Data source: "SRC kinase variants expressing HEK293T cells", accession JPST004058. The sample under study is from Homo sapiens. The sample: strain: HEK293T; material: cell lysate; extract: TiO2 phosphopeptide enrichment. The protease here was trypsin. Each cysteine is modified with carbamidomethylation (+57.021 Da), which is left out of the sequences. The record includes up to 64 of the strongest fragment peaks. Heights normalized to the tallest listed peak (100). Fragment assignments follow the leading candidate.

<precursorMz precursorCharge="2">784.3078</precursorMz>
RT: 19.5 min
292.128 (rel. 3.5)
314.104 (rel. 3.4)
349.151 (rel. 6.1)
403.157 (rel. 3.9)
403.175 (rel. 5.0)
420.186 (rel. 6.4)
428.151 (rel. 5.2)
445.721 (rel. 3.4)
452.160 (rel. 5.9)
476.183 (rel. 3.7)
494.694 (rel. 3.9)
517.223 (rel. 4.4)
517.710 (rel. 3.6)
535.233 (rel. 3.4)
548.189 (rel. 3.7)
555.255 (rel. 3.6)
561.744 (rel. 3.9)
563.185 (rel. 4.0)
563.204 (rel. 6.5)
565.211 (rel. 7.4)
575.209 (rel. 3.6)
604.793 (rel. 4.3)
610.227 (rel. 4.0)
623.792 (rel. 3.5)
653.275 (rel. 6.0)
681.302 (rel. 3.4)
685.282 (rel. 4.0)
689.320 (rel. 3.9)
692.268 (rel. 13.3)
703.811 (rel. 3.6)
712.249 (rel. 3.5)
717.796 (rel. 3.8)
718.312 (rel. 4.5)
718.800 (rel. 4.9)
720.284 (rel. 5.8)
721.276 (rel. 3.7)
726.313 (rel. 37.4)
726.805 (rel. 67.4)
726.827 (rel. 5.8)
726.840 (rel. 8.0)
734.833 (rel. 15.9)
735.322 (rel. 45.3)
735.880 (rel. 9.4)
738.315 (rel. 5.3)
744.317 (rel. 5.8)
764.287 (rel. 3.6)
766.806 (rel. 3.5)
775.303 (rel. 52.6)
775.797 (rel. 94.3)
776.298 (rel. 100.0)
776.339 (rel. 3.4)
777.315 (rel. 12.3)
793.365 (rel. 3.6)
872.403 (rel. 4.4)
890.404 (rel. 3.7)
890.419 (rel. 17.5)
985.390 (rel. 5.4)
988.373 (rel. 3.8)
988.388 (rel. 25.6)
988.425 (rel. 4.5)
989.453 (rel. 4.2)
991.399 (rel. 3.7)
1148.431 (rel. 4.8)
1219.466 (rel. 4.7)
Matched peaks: 428.151 = y(3) | 565.211 = y(4) | 988.388 = y(7) | 494.694 = y(7) 2+ | 1148.431 = y(8) | 1219.466 = y(9) | 610.227 = y(9) 2+ | 720.284 = y(11) 2+ | 349.151 = b(3) | 420.186 = b(4) | 548.189 = y(4)-NH3 | 793.365 = y(6)-H3PO4 | 890.419 = y(7)-H3PO4 | 403.157 = b(4)-NH3 | 563.185 = b(5)-NH3 | 985.390 = b(8)-H2O | 735.322 = precursor-H3PO4 2+ | 775.303 = precursor-H2O 2+ | 775.797 = precursor-NH3 2+ | 292.128 = GYA internal | 452.160 = GYAC internal | 776.298 = precursor-NH3 2+ isotope
Top hit: QGYACPYYHNS(+79.97)K (99%)
PTMs: phosphorylation on S11 | Calculated mass: 1566.5963 Da | Precursor error: +3.0 ppm | Explained intensity: 57% | Backbone bonds with an ion: 6 of 11 | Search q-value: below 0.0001 | Protein match: RING finger protein unkempt homolog (UNK, Q9C0B0) | Position in protein: 230-241 | Neutral mass: 1566.601 Da | Order taken from the database: G2-Y3, P6-Y8, N10-K12